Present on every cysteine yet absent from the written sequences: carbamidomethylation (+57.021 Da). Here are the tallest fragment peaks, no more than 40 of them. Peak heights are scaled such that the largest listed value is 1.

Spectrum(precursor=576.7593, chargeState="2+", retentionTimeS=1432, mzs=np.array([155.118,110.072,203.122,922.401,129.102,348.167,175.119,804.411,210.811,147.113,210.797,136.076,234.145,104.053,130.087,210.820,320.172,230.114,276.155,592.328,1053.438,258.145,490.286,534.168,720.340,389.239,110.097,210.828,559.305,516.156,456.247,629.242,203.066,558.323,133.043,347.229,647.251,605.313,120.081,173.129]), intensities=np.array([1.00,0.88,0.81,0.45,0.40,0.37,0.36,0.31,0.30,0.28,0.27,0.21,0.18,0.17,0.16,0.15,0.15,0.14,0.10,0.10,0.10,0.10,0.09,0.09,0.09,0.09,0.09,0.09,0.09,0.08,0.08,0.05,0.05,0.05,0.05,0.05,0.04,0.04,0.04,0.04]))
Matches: {"VMSDDDTLEK": 0.99}
Modified residues: none | Calculated mass: 1151.5016 Da | Precursor error: +2.1 ppm | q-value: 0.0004 | Precursor neutral mass: 1151.504 Da
Assignments:
* 104.053 = imm(M)
* 129.102 = y1-H2O
* 130.087 = y1-NH3
* 147.113 = y1
* 203.122 = a2
* 258.145 = y2-H2O
* 276.155 = y2
* 389.239 = y3
* 490.286 = y4
* 605.313 = y5
* 720.340 = y6
* 922.401 = y8
* 1053.438 = y9

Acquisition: organism=Macrostomum lignano. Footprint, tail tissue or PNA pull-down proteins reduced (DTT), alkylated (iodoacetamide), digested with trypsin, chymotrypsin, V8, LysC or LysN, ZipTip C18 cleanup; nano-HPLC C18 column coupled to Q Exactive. Sample details: strain: DV1; material: tail tissue; extract: deglycosylated. The protein sample was treated with trypsin for digestion. Data were collected with HCD fragmentation on Q Exactive.